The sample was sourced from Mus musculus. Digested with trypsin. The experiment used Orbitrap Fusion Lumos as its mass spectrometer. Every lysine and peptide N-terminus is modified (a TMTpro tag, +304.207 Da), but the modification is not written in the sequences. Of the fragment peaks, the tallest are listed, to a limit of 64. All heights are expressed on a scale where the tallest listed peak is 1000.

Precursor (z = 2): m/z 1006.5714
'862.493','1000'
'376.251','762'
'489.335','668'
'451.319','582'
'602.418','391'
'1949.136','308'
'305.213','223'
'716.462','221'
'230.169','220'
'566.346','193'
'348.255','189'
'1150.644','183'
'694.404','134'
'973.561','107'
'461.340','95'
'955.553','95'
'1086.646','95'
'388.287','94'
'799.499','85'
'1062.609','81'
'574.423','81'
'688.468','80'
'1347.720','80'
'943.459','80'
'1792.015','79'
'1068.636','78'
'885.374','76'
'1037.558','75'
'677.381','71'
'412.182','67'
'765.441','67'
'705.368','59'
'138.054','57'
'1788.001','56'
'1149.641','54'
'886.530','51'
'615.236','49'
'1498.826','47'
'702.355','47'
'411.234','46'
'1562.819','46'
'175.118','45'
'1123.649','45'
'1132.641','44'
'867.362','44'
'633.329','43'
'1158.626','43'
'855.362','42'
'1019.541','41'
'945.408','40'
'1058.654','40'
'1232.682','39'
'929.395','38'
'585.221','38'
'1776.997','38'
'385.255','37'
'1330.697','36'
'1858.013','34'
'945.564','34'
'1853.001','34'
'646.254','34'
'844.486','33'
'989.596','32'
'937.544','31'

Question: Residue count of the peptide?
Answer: 13 residues in total.

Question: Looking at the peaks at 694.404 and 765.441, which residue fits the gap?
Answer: The separation is 71.037, consistent with alanine (A) at residue mass 71.037.

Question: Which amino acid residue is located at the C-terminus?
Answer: Lysine (K).

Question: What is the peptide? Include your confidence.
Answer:
  ALINM(ox)SSLPAQDK (prob. 0.99)

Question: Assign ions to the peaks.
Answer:
451.32	y1+
566.35	y2+
694.40	y3+
765.44	y4+
862.49	y5+
1062.61	y7+
1149.64	y8+
376.25	b1+
489.34	b2+
602.42	b3+
716.46	b4+
1037.56	b7+
1150.64	b8+
677.38	y3-NH3+
844.49	y5-H2O+
1232.68	y9-CH4SO+
799.50	b5-CH4SO+
886.53	b6-CH4SO+
973.56	b7-CH4SO+
1019.54	b7-H2O+
1086.65	b8-CH4SO+
1132.64	b8-H2O+
348.26	a1+
461.34	a2+
574.42	a3+
688.47	a4+
412.18	int. PAQD
305.21	whole tag

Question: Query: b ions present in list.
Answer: b1, b2, b3, b4, b7 and b8.

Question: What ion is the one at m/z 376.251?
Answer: The signal at m/z 376.251 is annotated b1+: the first residue (A), charge 1+.